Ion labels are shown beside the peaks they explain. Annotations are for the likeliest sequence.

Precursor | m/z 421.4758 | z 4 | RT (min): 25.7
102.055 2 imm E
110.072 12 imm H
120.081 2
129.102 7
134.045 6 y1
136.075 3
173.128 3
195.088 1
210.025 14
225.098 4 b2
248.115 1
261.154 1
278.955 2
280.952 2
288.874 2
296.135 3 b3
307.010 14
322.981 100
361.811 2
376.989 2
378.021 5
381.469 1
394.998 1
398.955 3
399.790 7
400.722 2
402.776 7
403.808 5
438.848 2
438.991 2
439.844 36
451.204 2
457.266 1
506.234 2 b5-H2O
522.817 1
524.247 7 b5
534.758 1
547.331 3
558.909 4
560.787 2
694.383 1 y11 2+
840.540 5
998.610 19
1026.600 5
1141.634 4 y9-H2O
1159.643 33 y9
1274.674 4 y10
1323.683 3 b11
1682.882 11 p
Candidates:
1. HSALDTREEKRLLD | very likely, 90%
Modifications: none | Elemental formula: C70H119N23O25 | Error: -0.4 ppm | Matched intensity: 26% | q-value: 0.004 | Neutral mass: 1681.874 Da | Order not shown by the fragments: H1-S2, T6-R11

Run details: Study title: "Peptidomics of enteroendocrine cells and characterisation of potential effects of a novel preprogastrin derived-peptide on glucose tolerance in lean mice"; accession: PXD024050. Species sampled: Mus musculus. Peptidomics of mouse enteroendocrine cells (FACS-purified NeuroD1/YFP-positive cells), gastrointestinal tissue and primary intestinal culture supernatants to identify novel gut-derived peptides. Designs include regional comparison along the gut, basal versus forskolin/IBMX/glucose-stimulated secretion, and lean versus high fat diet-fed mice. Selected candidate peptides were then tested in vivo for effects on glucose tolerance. Protease treatment was omitted before the peptides were measured. Run on Q Exactive.